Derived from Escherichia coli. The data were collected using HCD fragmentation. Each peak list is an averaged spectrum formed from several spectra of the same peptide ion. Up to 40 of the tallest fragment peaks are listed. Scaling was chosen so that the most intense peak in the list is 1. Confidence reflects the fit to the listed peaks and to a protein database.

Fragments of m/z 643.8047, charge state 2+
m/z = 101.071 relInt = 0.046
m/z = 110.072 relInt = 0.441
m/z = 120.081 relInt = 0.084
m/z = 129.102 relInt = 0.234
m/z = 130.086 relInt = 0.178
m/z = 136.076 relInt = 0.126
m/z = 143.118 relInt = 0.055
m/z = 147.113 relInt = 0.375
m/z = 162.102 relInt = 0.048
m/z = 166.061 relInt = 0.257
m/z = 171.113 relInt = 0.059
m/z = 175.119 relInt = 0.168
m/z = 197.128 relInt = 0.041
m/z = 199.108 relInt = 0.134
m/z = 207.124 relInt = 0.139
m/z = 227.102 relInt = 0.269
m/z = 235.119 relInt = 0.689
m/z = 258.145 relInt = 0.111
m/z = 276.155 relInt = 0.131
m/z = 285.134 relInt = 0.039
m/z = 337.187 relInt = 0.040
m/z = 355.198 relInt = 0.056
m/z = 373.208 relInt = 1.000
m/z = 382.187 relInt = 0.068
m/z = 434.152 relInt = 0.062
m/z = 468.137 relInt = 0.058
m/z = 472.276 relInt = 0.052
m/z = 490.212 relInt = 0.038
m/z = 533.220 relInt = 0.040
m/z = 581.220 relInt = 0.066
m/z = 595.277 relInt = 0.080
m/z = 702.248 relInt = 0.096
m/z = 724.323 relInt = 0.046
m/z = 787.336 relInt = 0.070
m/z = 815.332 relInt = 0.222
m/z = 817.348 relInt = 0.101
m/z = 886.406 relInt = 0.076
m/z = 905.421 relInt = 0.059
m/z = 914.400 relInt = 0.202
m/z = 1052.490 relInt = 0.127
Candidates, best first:
1. PHFC[Carbamidomethyl]C[Carbamidomethyl]LVPEK, secure
Molecular formula: C57H87N15O15S2; Cleavages seen: 8 of 9; Protein: Pyridoxine 5'-phosphate synthase (pdxJ, P0A794); Residues whose order the peaks leave open: none
Marked peaks:
y1 147.113
y2 276.155
y3 373.208
y4 472.276
y7 905.421
y8 1052.490
y9++ 595.277
b2 235.119
b3 382.187
b5 702.248
b6 815.332
b7 914.400
y1-H2O 129.102
y1-NH3 130.086
y2-H2O 258.145
y3-H2O 355.198
a2 207.124
a6 787.336
a7 886.406
VP internal 197.128
PE-CO internal 199.108
PE internal 227.102
HF internal 285.134
C[Carbamidomethyl]C[Carbamidomethyl]L internal 434.152
FC[Carbamidomethyl]C[Carbamidomethyl] internal 468.137
C[Carbamidomethyl]C[Carbamidomethyl]LV internal 533.220
FC[Carbamidomethyl]C[Carbamidomethyl]L internal 581.220
H immonium 110.072
F immonium 120.081